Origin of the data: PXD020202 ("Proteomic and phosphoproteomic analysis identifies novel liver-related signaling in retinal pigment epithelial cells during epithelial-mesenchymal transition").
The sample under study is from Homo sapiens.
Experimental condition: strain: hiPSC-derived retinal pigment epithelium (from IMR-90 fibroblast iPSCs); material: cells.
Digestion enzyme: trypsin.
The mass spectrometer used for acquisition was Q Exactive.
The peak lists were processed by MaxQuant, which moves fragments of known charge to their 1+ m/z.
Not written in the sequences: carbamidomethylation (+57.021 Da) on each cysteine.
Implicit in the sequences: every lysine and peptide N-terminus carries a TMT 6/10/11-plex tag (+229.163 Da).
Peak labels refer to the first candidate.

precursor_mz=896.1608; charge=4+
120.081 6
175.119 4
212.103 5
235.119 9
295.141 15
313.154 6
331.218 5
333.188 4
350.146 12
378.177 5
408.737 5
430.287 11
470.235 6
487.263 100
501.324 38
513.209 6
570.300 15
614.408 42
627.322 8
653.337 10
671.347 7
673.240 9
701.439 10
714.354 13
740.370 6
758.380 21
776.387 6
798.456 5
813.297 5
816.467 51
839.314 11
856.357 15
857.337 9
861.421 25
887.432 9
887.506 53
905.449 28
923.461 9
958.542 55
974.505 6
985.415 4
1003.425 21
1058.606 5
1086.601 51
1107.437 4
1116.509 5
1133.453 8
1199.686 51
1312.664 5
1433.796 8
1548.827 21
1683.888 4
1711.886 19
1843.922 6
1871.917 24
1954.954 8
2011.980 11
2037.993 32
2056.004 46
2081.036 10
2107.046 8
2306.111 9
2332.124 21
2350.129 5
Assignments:
- 175.12: y1
- 333.19: y3
- 487.26: y5
- 856.36: y8
- 1003.43: y9
- 1116.51: y10
- 331.22: b1
- 430.29: b2
- 501.32: b3
- 614.41: b4
- 701.44: b5
- 816.47: b6
- 887.51: b7
- 958.54: b8
- 1086.60: b9
- 1199.69: b10
- 1433.80: b12
- 1548.83: b13
- 1711.89: b14
- 1871.92: b15
- 470.24: y5-NH3
- 570.30: y6-H3PO4
- 671.35: y7-H3PO4
- 758.38: y8-H3PO4
- 905.45: y9-H3PO4
- 985.42: y9-H2O
- 798.46: b6-H2O
- 1954.95: b16-H2O
- 2056.00: b17-H3PO4
- 1058.61: a9
- 1683.89: a14
- 1843.92: a15
- 212.10: internal-PGG
- 235.12: internal-PH
- 313.15: internal-PGGT
- 350.15: internal-PHD
- 513.21: internal-PHDY
- 673.24: internal-PHDYC
- 120.08: F immonium
Candidate: TVAISDAAQLPHDYCTT[Phospho]PGGTLFSTT[Phospho]PGGTR (confidence 0.55); or TVAISDAAQLPHDYCT[Phospho]TPGGTLFSTT[Phospho]PGGTR (confidence 0.20); or TVAISDAAQLPHDYCTTPGGT[Phospho]LFSTT[Phospho]PGGTR (confidence 0.20)
Source protein: Eukaryotic translation initiation factor 4E-binding protein 2 (EIF4EBP2, Q13542) | Protein positions: 21-51 | Organism: Homo sapiens | Precursor neutral mass: 3580.614 Da